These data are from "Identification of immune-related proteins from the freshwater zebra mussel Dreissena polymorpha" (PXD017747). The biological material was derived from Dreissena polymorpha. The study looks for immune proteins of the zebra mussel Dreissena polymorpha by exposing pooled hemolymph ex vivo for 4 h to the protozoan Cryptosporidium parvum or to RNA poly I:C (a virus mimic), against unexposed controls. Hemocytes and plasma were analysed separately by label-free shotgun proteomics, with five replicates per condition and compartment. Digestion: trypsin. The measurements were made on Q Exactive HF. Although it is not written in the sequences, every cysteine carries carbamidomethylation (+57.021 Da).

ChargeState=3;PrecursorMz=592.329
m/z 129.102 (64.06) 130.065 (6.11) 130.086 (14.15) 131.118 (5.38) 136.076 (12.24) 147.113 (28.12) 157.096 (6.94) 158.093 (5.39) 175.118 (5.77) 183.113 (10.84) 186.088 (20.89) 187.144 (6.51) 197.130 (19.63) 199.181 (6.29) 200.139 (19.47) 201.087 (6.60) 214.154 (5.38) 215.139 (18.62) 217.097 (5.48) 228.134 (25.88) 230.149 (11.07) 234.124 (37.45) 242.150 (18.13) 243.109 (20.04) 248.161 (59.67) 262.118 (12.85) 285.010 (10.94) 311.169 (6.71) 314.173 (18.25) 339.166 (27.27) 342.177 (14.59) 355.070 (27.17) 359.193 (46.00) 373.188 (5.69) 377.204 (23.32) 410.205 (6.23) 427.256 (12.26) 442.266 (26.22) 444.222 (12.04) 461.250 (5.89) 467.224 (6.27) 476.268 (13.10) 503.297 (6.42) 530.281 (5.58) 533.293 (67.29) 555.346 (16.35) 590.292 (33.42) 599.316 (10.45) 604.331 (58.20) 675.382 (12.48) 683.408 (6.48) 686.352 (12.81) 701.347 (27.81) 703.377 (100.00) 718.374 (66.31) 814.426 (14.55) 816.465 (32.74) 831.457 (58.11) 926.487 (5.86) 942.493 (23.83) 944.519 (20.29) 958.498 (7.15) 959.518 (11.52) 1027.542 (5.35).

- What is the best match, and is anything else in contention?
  {"NFKAELLQLNAGVETK": "high"}

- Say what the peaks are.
  y1-H2O at 129.102, y1-NH3 at 130.086, y1 at 147.113, GV internal at 157.096, NA-CO internal at 158.093, NA internal at 186.088, KA internal at 200.139, AE internal at 201.087, LQ-CO internal at 214.154, LN internal at 228.134, y2-H2O at 230.149, a2 at 234.124, LQ internal at 242.150, NAG internal at 243.109, y2 at 248.161, b2 at 262.118, AEL internal at 314.173, NAGV internal at 342.177, y3-H2O at 359.193, b3-NH3 at 373.188, y3 at 377.204, AELL internal at 427.256, KAEL internal at 442.266, b4-NH3 at 444.222, b4 at 461.250, y4 at 476.268, y5 at 533.293, b5 at 590.292, y6 at 604.331, a6 at 675.382, b6-NH3 at 686.352, y7-NH3 at 701.347, b6 at 703.377, y7 at 718.374, y8-NH3 at 814.426, b7 at 816.465, y8 at 831.457, y9-NH3 at 942.493, b8 at 944.519, y9 at 959.518

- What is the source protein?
  MIB/HERC2 domain-containing protein (DPMN_061406, A0A9D4C7D6), residues 231 to 246 (other genes whose proteins hold it: 3).

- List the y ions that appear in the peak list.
  y1, y2, y3, y4, y5, y6, y7, y8 and y9.

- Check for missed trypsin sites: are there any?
  Cleavage did not occur after K3; the total is 1.

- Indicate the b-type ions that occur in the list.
  b2, b4, b5, b6, b7 and b8.